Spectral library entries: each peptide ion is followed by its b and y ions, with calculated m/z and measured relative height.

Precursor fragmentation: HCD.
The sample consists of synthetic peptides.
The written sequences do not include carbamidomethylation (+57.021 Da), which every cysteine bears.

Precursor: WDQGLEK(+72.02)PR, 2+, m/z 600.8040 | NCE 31
175.119	25	y1
272.172	49	y2
302.114	23	b2
357.711	1	y5^2
430.172	5	b3
450.251	4	y7^2
465.222	1	b7^2
472.288	44	y3
487.194	2	b4
601.330	100	y4
714.414	23	y5
729.320	1	b6
771.436	73	y6
899.495	44	y7
1014.521	56	y8

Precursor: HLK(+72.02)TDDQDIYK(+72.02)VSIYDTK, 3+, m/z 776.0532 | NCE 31
147.113	63	y1
248.160	49	y2
251.150	24	b2
363.187	34	y3
391.688	12	b6^2
413.221	1	y7^2
451.266	18	b3
513.230	9	b8^2
526.251	29	y4
552.314	5	b4
594.811	5	y9^2
639.335	12	y5
651.353	5	y10^2
667.341	12	b5
726.367	71	y6
782.368	25	b6
825.435	58	y7
844.412	6	b13^2
910.427	12	b7
938.447	6	y15^2
1025.453	100	b8
1025.551	26	y8
1038.505	3	y16^2
1138.537	45	b9
1188.615	30	y9
1301.601	19	b10
1301.699	4	y10
1416.726	1	y11

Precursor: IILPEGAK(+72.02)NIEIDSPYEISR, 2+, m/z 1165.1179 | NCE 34
175.119	16	y1
227.175	73	b2
262.151	21	y2
340.259	6	b3
375.235	19	y3
437.312	2	b4
504.278	10	y4
667.341	4	y5
694.413	1	b7
764.394	40	y6
851.426	100	y7
894.529	3	b8
966.453	49	y8
995.492	20	y17^2
1008.572	2	b9
1052.034	6	y18^2
1079.537	44	y9
1208.579	78	y10
1321.663	33	y11
1435.706	47	y12
1635.822	24	y13
1706.859	7	y14
1763.881	18	y15
1892.924	5	y16
1989.976	19	y17

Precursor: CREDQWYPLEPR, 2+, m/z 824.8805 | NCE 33
175.119	20	y1
272.172	100	y2
317.139	3	b2
401.214	2	y3
446.182	3	b3
561.209	35	b4
568.235	2	b8^2
611.351	22	y5
689.267	4	b5
744.865	3	y11^2
774.414	10	y6
875.346	6	b6
960.494	8	y7
1038.410	18	b7
1088.552	26	y8
1135.463	1	b8
1203.579	6	y9
1248.547	7	b9
1332.622	10	y10
1377.589	66	b10
1474.642	2	b11

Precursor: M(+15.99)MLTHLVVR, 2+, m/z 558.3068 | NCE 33
175.119	100	y1
274.187	8	y2
279.083	13	b2
373.256	7	y3
392.167	6	b3
486.340	10	y4
623.399	16	y5
724.446	19	y6
837.531	13	y7

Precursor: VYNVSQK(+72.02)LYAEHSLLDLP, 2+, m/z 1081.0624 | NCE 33
116.071	25	y1
229.155	11	y2
263.139	49	b2
377.182	100	b3
476.250	15	b4
563.282	7	b5
796.391	8	b13^2
891.457	14	b7
1004.541	7	b8

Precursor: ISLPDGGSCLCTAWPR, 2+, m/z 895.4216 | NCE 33
175.119	33	y1
201.123	30	b2
272.172	70	y2
314.207	5	b3
458.251	38	y3
529.288	19	y4
630.336	29	y5
738.822	70	y13^2
790.366	47	y6
795.364	11	y14^2
903.451	20	y7
1063.481	27	y8
1150.513	22	y9
1207.535	23	y10
1264.556	68	y11
1379.583	48	y12
1476.636	100	y13

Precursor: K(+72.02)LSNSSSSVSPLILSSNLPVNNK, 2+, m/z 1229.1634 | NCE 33
147.113	3	y1
261.156	4	y2
314.207	19	b2
375.199	18	y3
401.239	21	b3
474.267	4	y4
515.282	7	b4
571.320	100	y5
602.314	7	b5
684.404	17	y6
798.447	5	y7
885.479	11	y8
972.511	18	y9
1085.595	25	y10
1198.679	9	y11
1408.816	27	y13
1495.848	20	y14
1768.980	4	y17

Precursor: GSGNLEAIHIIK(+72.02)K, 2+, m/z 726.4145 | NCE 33
145.061	16	b2
147.113	32	y1
316.125	32	b4
347.229	100	y2
429.209	24	b5
460.313	57	y3
568.856	18	y9^2
573.397	38	y4
629.289	9	b7
654.388	16	y11^2
710.456	80	y5
742.373	6	b8
823.540	32	y6
879.432	23	b9
894.577	72	y7
992.516	38	b10
1023.620	87	y8
1105.600	24	b11
1136.704	30	y9
1250.747	5	y10
1305.716	6	b12
1307.768	5	y11

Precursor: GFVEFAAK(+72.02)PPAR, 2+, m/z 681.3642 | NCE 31
175.119	14	y1
205.097	42	b2
246.156	1	y2
304.166	18	b3
343.209	7	y3
356.211	1	y6^2
433.208	14	b4
440.262	100	y4
465.264	1	y8^2
580.277	1	b5
594.308	1	b11^2
640.378	28	y5
651.314	2	b6
652.854	1	y11^2
711.415	46	y6
722.351	3	b7
782.452	45	y7
922.467	2	b8
929.520	33	y8
1058.563	23	y9
1157.631	3	y10

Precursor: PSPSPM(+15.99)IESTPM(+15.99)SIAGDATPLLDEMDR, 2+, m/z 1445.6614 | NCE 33
175.119	48	y1
550.229	38	y4
778.340	26	y6
988.477	100	y8
1160.562	38	y10
1332.610	33	y12
1403.647	50	y13
1847.851	32	y17

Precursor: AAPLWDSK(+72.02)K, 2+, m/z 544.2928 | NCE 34
143.081	8	b2
147.113	14	y1
240.134	11	b3
347.229	8	y2
434.261	19	y3
473.256	46	y7^2
549.288	29	y4
735.367	100	y5
848.451	39	y6
945.504	25	y7

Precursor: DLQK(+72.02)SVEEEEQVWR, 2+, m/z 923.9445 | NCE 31
175.119	100	y1
229.118	54	b2
357.177	48	b3
361.198	41	y2
460.267	10	y3
552.751	3	y8^2
557.293	40	b4
565.764	4	b9^2
588.325	30	y4
602.286	9	y9^2
644.325	40	b5
645.802	3	y10^2
717.368	14	y5
743.393	3	b6
743.849	2	b12^2
745.860	4	y11^2
846.410	32	y6
872.436	1	b7
975.453	39	y7
1104.496	47	y8
1203.564	7	y9
1290.596	37	y10
1490.712	28	y11